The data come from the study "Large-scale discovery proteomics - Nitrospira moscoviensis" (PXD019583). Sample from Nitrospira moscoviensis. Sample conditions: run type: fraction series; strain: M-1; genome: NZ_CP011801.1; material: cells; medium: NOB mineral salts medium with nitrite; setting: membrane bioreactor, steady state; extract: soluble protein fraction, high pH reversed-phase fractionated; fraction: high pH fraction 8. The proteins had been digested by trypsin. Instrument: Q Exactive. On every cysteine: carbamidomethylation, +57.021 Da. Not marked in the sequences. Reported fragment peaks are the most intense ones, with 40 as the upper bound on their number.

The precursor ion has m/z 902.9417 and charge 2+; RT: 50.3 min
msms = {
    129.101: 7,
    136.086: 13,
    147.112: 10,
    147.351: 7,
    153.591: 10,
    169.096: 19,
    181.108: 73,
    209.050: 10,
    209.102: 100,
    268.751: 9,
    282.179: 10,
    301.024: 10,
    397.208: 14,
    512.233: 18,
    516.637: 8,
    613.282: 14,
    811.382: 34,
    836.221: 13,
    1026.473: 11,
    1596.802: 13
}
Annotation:
y1 +K	147.112
y3 +SY	397.208
y4 +N[+0.9840]	512.233
y5 +T	613.282
y7 +PT	811.382
y9 +TN	1026.473
y15	1596.802
b2 +HA	209.102
y1-18	129.101
a2	181.108
internal AP	169.096
internal PAL	282.179
Peptide call: HAPALAAFTNPTTN[+0.9840]SYK [90%]
PTMs: deamidation on N14 | Calculated monoisotopic mass: 1803.8792 Da | Intensity explained: 80% | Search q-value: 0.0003 | Source protein: Glutamine synthetase (glnA, A0A0K2G9R8) | Position in protein: 303-319 | Organism: Nitrospira moscoviensis